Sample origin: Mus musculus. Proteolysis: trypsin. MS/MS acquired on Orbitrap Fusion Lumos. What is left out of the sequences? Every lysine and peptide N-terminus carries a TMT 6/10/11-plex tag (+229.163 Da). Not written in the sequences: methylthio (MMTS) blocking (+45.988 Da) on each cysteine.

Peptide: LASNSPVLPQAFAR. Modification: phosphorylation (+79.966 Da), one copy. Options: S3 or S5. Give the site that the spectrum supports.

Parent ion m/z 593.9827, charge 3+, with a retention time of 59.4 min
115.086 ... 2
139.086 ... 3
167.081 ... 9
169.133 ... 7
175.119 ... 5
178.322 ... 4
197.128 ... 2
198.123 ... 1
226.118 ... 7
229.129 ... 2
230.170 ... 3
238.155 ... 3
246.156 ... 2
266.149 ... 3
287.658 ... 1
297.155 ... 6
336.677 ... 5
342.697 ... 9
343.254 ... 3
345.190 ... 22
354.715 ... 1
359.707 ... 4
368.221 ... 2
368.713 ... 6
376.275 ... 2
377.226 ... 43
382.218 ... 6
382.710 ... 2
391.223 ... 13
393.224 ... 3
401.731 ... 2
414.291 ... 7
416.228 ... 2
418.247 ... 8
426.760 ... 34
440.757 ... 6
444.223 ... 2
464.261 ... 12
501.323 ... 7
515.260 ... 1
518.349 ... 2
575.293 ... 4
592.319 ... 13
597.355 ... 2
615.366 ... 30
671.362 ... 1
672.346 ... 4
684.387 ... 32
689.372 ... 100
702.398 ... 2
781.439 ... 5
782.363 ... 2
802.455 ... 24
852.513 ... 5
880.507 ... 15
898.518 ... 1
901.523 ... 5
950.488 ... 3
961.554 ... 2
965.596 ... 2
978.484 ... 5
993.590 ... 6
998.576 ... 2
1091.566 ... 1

Ion(s) b3 at 501.323 and b4 at 615.366: match for S5, no match for S3. So it is S5: LASNS[Phospho]PVLPQAFAR.

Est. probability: 99%
Peak labels:
mz,ion
689.372,y6
684.387,b5-H3PO4
615.366,b4
802.455,y7
345.190,y6++
880.507,b7-H3PO4
592.319,y5
464.261,y4
414.291,b2
226.118,internal PQ
169.133,internal PV-CO
501.323,b3
297.155,internal PQA
993.590,b8-H3PO4
781.439,b6-H3PO4
978.484,b7
336.677,y6-NH3++
175.119,y1
901.523,y8
672.346,y6-NH3
575.293,y5-NH3
343.254,b1
230.170,whole tag
950.488,a7
393.224,y3
444.223,internal PQAF
197.128,internal PV
246.156,y2
401.731,y7++
998.576,y9
597.355,b4-H2O
229.129,y2-NH3
782.363,b5
198.123,internal PQ-CO
1091.566,b8
515.260,internal PQAFA